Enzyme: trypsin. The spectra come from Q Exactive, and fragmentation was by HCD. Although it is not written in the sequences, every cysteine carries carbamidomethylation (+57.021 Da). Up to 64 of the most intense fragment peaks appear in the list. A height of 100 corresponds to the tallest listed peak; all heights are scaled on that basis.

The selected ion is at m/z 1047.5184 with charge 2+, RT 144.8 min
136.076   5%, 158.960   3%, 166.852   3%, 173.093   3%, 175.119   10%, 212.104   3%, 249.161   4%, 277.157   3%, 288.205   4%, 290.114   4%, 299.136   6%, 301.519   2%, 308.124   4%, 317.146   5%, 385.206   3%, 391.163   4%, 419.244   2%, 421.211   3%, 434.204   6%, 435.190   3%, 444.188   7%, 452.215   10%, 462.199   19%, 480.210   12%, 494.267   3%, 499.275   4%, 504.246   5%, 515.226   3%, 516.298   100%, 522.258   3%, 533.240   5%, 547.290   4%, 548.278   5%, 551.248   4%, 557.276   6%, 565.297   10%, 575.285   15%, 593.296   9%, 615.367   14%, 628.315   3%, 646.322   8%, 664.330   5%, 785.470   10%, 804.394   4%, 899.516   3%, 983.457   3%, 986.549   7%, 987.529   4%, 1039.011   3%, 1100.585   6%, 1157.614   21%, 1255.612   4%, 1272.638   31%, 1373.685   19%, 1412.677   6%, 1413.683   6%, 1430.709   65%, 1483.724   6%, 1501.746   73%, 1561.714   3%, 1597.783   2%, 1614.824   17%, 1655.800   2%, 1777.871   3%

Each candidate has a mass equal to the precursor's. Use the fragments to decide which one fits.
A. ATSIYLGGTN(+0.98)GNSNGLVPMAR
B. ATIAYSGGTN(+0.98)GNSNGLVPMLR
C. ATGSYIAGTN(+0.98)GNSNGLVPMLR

C

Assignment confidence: 0.99
Marked peaks: 175.119 y1; 288.205 y2; 419.244 y3; 516.298 y4; 615.367 y5; 785.470 y7; 899.516 y8; 986.549 y9; 1100.585 y10; 1157.614 y11; 1272.638 y12; 1373.685 y13; 1430.709 y14; 1501.746 y15; 1614.824 y16; 173.093 b2; 317.146 b4; 480.210 b5; 593.296 b6; 664.330 b7; 499.275 y4-NH3; 1255.612 y12-NH3; 628.315 y12-NH3²⁺; 1413.683 y14-NH3; 1483.724 y15-H2O; 212.104 b3-H2O; 299.136 b4-H2O; 462.199 b5-H2O; 575.285 b6-H2O; 646.322 b7-H2O; 804.394 b9-H2O; 1561.714 b17-NH3; 452.215 a5; 565.297 a6; 1039.011 p-NH3²⁺; 249.161 int(YI-CO); 277.157 int(YI); 290.114 int(GSY-H2O); 308.124 int(GSY); 421.211 int(GSYI); 136.076 Y immonium